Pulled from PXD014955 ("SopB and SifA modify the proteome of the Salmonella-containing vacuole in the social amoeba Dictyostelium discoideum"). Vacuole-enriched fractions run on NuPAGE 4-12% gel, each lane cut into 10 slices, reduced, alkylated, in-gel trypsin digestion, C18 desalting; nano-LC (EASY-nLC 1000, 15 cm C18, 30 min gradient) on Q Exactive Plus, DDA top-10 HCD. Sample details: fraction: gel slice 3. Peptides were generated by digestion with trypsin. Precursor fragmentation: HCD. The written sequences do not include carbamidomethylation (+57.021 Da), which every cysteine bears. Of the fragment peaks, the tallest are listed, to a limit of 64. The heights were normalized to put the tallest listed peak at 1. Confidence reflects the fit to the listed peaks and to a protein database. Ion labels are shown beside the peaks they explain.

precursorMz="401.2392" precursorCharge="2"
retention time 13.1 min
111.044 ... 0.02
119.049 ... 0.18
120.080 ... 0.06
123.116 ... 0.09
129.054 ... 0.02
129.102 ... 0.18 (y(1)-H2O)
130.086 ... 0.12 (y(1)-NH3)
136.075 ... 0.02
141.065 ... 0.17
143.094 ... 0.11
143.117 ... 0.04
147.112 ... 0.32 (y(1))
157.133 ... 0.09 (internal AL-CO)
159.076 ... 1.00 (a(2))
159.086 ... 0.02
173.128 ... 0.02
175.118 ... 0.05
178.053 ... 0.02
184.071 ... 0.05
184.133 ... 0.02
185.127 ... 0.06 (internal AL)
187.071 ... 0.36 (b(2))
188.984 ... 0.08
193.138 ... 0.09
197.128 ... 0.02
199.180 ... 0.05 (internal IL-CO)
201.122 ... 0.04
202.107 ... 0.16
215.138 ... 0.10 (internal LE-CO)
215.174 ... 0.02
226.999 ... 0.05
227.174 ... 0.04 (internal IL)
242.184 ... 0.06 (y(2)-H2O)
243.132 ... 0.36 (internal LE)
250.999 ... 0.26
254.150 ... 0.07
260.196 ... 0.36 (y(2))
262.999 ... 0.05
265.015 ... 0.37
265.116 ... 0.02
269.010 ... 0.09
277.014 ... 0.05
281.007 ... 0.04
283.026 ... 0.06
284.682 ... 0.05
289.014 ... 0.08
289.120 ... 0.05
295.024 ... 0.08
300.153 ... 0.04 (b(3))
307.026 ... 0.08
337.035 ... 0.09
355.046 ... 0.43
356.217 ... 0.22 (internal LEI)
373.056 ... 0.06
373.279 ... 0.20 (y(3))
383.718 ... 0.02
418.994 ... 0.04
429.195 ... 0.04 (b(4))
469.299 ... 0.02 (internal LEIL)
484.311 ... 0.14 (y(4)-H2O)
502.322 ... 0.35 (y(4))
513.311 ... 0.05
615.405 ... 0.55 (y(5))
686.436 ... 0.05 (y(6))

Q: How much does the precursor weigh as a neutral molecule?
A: It is 800.464 Da, since (m/z − 1.00728) × 2 gives that value.

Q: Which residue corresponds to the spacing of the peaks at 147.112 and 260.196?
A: Here the gap is 113.084, a match for leucine or isoleucine (L/I) with its residue mass of 113.084.

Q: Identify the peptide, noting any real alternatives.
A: DALEILK, probability 0.99

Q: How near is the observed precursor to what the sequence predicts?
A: The error is -0.7 ppm, given a calculated m/z of 401.2395.